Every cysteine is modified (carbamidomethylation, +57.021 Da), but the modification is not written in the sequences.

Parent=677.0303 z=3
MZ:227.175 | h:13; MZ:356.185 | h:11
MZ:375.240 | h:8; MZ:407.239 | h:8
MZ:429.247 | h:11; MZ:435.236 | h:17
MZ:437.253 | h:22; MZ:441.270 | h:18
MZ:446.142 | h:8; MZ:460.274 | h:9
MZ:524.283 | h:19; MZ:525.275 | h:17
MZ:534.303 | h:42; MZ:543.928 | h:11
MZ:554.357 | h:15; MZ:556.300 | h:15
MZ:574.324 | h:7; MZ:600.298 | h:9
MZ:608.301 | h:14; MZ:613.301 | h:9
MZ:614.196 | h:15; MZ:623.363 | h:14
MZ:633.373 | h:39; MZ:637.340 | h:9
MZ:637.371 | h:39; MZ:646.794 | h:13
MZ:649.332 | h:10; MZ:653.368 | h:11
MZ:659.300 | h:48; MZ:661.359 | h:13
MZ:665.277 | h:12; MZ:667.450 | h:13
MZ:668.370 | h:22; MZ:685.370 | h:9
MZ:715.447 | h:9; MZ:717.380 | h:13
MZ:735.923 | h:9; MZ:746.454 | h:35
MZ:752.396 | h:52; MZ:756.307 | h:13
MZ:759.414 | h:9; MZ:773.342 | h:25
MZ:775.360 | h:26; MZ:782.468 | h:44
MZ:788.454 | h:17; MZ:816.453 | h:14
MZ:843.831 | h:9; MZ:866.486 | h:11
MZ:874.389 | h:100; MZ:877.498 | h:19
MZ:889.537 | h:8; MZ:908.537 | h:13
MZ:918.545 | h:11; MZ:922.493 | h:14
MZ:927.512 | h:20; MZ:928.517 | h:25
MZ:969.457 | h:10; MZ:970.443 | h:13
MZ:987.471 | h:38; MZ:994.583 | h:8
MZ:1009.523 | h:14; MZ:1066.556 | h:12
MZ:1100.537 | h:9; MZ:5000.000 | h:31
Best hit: LLVDLLDFLLTNDDANPK (confidence 99%)
Molecular formula: C92H149N21O30
Calculated monoisotopic mass: 2028.0779 Da
Error: -4.4 ppm
Backbone bonds with an ion: 10 of 17
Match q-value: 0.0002
Observed mass: 2028.069 Da
Residues the ladder does not order: V3-D4, F8-L9, A15-K18
Ions assigned:
MZ:227.175 | h:13 | label:b2; MZ:356.185 | h:11 | label:unassigned
MZ:375.240 | h:8 | label:unassigned; MZ:407.239 | h:8 | label:unassigned
MZ:429.247 | h:11 | label:y4; MZ:435.236 | h:17 | label:unassigned
MZ:437.253 | h:22 | label:unassigned; MZ:441.270 | h:18 | label:b4
MZ:446.142 | h:8 | label:unassigned; MZ:460.274 | h:9 | label:unassigned
MZ:524.283 | h:19 | label:unassigned; MZ:525.275 | h:17 | label:unassigned
MZ:534.303 | h:42 | label:unassigned; MZ:543.928 | h:11 | label:unassigned
MZ:554.357 | h:15 | label:b5; MZ:556.300 | h:15 | label:unassigned
MZ:574.324 | h:7 | label:unassigned; MZ:600.298 | h:9 | label:unassigned
MZ:608.301 | h:14 | label:unassigned; MZ:613.301 | h:9 | label:unassigned
MZ:614.196 | h:15 | label:unassigned; MZ:623.363 | h:14 | label:unassigned
MZ:633.373 | h:39 | label:unassigned; MZ:637.340 | h:9 | label:unassigned
MZ:637.371 | h:39 | label:unassigned; MZ:646.794 | h:13 | label:unassigned
MZ:649.332 | h:10 | label:unassigned; MZ:653.368 | h:11 | label:unassigned
MZ:659.300 | h:48 | label:y6; MZ:661.359 | h:13 | label:unassigned
MZ:665.277 | h:12 | label:unassigned; MZ:667.450 | h:13 | label:b6
MZ:668.370 | h:22 | label:unassigned; MZ:685.370 | h:9 | label:unassigned
MZ:715.447 | h:9 | label:unassigned; MZ:717.380 | h:13 | label:unassigned
MZ:735.923 | h:9 | label:unassigned; MZ:746.454 | h:35 | label:unassigned
MZ:752.396 | h:52 | label:unassigned; MZ:756.307 | h:13 | label:y7-NH3
MZ:759.414 | h:9 | label:unassigned; MZ:773.342 | h:25 | label:y7
MZ:775.360 | h:26 | label:unassigned; MZ:782.468 | h:44 | label:b7
MZ:788.454 | h:17 | label:unassigned; MZ:816.453 | h:14 | label:unassigned
MZ:843.831 | h:9 | label:unassigned; MZ:866.486 | h:11 | label:unassigned
MZ:874.389 | h:100 | label:y8; MZ:877.498 | h:19 | label:unassigned
MZ:889.537 | h:8 | label:unassigned; MZ:908.537 | h:13 | label:unassigned
MZ:918.545 | h:11 | label:unassigned; MZ:922.493 | h:14 | label:unassigned
MZ:927.512 | h:20 | label:unassigned; MZ:928.517 | h:25 | label:unassigned
MZ:969.457 | h:10 | label:y9-H2O; MZ:970.443 | h:13 | label:y9-NH3
MZ:987.471 | h:38 | label:y9; MZ:994.583 | h:8 | label:unassigned
MZ:1009.523 | h:14 | label:unassigned; MZ:1066.556 | h:12 | label:unassigned
MZ:1100.537 | h:9 | label:unassigned; MZ:5000.000 | h:31 | label:unassigned

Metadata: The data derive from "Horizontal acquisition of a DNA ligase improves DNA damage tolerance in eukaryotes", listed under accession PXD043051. The origin of the sample is Adineta vaga. Protein cleavage by trypsin. The peptides were measured on timsTOF Pro.